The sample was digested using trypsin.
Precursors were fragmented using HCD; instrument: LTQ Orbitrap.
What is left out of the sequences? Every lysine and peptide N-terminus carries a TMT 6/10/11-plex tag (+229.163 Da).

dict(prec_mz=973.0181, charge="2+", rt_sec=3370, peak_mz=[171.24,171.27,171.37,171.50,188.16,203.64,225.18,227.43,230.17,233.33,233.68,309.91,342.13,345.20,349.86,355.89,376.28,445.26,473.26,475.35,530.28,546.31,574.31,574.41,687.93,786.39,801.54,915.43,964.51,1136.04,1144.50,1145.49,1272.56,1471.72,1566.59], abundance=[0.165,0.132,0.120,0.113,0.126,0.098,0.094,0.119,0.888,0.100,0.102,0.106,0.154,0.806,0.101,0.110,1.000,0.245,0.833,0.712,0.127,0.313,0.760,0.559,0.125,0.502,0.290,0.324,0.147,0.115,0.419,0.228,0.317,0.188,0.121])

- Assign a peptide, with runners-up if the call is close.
  DQTPDENDQVVVK (confidence 0.99)

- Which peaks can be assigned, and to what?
  230.17 [cleaved tag]; 342.13 [int(PDE)]; 345.20 [b1]; 376.28 [y1]; 445.26 [a2]; 473.26 [b2]; 475.35 [y2]; 546.31 [a3]; 574.31 [b3]; 574.41 [y3]; 786.39 [b5]; 801.54 [y5]; 915.43 [b6]; 964.51 [precursor-NH3++]; 1144.50 [b8]; 1272.56 [b9]

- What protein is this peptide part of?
  Insulin-like growth factor 2 mRNA-binding protein 3 (IGF2BP3, O00425), residues 526 to 538.

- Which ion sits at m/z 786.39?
  The peak at m/z 786.39 is the ion b5, which here means the first 5 residues (DQTPD), charge 1+.